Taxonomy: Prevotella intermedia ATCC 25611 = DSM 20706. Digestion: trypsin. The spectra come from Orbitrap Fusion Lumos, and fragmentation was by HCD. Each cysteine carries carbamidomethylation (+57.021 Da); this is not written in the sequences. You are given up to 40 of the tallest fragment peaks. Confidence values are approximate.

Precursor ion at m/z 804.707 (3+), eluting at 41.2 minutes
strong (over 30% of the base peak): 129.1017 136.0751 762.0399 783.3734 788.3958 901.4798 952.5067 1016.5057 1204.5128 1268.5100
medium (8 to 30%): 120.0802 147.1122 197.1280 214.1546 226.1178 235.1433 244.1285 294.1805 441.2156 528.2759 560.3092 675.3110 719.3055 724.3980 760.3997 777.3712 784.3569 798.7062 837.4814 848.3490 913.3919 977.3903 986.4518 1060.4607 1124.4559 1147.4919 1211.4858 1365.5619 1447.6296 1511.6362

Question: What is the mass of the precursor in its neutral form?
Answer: The m/z less the proton mass (1.00728), all multiplied by 3, is 2411.099 Da.

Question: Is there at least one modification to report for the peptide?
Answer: Yes, the peptide is modified: oxidation on M5 and oxidation on M17.

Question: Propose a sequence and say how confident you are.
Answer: ERIEM(ox)LIDKGSFEEYDM(ox)FK [99%]

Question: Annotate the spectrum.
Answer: 147.1122 y1, 294.1805 y2, 441.2156 y3, 719.3055 y5, 848.3490 y6, 977.3903 y7, 1124.4559 y8, 1211.4858 y9, 1268.5100 y10, 1511.6362 y12, 528.2759 b4, 675.3110 b5, 788.3958 b6, 901.4798 b7, 1016.5057 b8, 986.4518 b16²⁺, 129.1017 y1-H2O, 913.3919 y7-CH4SO, 1060.4607 y8-CH4SO, 1147.4919 y9-CH4SO, 1204.5128 y10-CH4SO, 1447.6296 y12-CH4SO, 724.3980 b6-CH4SO, 837.4814 b7-CH4SO, 952.5067 b8-CH4SO, 760.3997 a6, 783.3734 prec-CH4SO³⁺, 798.7062 prec-H2O³⁺, 244.1285 int DK, 120.0802 immonium F, 136.0751 immonium Y

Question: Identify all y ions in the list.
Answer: y1, y2, y3, y5, y6, y7, y8, y9, y10 and y12.